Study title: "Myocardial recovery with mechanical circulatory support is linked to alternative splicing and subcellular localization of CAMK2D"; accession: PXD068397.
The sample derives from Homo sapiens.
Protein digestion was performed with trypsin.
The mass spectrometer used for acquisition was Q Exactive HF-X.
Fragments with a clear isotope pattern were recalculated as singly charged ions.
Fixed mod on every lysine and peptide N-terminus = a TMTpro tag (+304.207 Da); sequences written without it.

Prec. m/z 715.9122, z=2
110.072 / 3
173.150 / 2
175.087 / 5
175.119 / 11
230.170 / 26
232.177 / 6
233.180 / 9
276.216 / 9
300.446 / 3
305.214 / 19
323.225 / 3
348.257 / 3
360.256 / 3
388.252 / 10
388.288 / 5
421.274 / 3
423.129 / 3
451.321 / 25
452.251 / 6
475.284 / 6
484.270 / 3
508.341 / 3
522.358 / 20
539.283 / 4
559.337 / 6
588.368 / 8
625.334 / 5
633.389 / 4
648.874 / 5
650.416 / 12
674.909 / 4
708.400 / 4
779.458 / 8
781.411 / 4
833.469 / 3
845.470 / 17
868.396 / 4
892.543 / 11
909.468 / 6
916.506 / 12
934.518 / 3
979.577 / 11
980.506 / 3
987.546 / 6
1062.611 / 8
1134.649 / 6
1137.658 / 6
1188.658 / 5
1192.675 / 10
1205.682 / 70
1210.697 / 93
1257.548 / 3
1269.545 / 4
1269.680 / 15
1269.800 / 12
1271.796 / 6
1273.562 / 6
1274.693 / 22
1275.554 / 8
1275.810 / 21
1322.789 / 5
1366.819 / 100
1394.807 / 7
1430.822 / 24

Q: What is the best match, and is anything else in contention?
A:
1. M[+15.9949]SLEQAK	almost certain, 99%

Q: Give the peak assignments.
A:
451.321	y1
1430.822	p
522.358	y2
305.214	whole tag
845.470	b5-64
650.416	y3
916.506	b6-64
979.577	y6
892.543	y5
779.458	y4
588.368	b3-64
909.468	b5
475.284	b2-64
452.251	b1
781.411	b4
633.389	y3-17
539.283	b2
980.506	b6